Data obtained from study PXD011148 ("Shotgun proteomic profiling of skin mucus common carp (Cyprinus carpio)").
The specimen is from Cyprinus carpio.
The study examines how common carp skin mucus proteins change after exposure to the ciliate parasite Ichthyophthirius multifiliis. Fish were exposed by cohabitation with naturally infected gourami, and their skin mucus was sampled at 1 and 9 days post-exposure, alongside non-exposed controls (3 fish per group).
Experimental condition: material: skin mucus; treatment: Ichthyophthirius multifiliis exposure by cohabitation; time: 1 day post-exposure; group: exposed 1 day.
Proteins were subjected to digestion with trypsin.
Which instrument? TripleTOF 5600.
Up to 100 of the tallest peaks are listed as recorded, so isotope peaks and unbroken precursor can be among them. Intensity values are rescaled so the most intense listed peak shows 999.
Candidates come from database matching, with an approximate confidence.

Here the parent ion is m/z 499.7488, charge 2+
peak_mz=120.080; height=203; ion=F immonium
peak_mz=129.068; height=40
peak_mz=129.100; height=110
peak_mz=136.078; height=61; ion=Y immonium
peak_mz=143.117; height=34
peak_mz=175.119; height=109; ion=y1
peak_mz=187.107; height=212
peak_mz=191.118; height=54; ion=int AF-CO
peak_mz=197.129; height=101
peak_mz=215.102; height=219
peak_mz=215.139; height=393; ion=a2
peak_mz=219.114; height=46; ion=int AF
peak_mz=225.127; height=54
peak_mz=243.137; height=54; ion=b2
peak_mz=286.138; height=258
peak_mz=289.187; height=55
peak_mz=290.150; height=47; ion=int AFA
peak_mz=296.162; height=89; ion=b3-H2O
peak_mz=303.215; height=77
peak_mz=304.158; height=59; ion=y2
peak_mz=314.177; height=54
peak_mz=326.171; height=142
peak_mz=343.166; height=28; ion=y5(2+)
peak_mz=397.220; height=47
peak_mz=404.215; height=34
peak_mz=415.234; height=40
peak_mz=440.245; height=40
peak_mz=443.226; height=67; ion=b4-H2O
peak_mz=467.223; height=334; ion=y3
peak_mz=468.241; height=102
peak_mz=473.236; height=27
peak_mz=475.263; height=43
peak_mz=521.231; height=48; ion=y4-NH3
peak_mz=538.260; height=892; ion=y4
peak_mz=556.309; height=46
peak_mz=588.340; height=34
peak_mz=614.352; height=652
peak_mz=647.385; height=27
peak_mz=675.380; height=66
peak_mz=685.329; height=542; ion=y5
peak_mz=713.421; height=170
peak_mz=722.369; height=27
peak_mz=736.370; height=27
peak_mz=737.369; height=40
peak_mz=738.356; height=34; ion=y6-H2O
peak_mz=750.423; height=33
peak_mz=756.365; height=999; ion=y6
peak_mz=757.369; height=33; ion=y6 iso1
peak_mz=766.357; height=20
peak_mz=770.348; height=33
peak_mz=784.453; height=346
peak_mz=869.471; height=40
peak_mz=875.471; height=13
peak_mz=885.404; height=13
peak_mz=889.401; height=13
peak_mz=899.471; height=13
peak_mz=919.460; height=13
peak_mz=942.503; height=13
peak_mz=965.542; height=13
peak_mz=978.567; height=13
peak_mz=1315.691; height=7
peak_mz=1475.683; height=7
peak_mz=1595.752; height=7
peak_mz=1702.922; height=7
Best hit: EIAFAYER - firm
PTMs: none; Formula: C46H67N11O14; Mass error: -3.9 ppm; Matched intensity: 55%; Bonds covered: 6 of 7; Order not shown by the fragments: E1-I2